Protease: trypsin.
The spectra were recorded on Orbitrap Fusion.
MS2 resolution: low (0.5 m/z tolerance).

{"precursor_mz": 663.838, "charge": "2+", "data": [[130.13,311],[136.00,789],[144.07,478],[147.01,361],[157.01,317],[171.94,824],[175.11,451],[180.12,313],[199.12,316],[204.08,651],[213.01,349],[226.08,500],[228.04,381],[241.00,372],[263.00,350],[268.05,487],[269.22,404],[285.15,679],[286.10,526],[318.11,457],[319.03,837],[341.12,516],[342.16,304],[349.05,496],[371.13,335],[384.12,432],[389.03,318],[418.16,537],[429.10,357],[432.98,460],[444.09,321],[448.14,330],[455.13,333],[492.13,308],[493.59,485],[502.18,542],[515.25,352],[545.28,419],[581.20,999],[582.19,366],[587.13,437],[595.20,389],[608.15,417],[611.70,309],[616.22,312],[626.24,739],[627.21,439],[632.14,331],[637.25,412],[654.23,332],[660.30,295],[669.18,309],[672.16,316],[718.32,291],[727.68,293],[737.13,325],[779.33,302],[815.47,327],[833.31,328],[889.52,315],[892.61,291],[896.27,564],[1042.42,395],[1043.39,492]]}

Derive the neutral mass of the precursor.
The value is 1325.661 Da, the product of (m/z − 1.00728) and 2.

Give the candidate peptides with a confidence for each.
{"NGIFSNIYVDGK": "99%"}

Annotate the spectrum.
imm Y = 136.00 | a(2) = 144.07 | y(1) = 147.01 | b(2) = 171.94 | y(2) = 204.08 | b(3)-NH3 = 268.05 | b(3) = 285.15 | y(3) = 319.03 | y(4) = 418.16 | y(8) 2+ = 448.14 | b(5)-NH3 = 502.18 | y(5) = 581.20 | y(5) isotope = 582.19 | a(7) = 718.32 | y(9) = 1042.42

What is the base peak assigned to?
m/z 581.20 is assigned as y(5), that is, the last 5 residues (YVDGK), charge 1+.

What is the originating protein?
Glycoside hydrolase, family 57 (Tery_2345, Q112K9), residues 90 to 101.

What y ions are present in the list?
y1, y2, y3, y4, y5, y8 and y9.

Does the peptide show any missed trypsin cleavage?
None present.